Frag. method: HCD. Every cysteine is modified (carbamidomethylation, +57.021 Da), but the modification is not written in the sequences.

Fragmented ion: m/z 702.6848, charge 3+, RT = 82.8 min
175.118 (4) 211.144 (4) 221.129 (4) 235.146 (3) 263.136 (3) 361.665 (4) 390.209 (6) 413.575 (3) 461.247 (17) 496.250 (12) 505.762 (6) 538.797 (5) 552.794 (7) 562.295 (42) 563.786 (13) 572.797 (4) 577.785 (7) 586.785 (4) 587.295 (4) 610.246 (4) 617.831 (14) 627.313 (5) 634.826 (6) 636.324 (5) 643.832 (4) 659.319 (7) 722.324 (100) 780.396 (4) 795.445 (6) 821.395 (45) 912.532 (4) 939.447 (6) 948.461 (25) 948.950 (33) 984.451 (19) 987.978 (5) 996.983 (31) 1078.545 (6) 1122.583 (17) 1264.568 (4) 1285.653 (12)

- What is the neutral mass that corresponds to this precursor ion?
  Neutral mass: 2105.033 Da; formula: (m/z − 1.00728) × 3.

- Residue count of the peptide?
  Length: 19 residues.

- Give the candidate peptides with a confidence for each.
  LPSVRPQDAGTYVCTATNR, 99%

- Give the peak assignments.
  175.118 = y1+; 211.144 = b2+; 235.146 = internal-YV-CO; 263.136 = internal-YV; 361.665 = y6++; 390.209 = y3+; 461.247 = y4+; 552.794 = b11-H2O++; 562.295 = y5+; 634.826 = b12-NH3++; 722.324 = y6+; 821.395 = y7+; 939.447 = y17-H2O++; 948.461 = y17++; 984.451 = y8+; 987.978 = y18-H2O++; 996.983 = y18++; 1122.583 = b11+; 1285.653 = b12+

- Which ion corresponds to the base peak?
  m/z 722.324: y6+, the last 6 residues (CTATNR), charge 1+.

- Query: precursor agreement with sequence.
  The theoretical value, m/z 702.6847, yields a relative error of +0.1 ppm.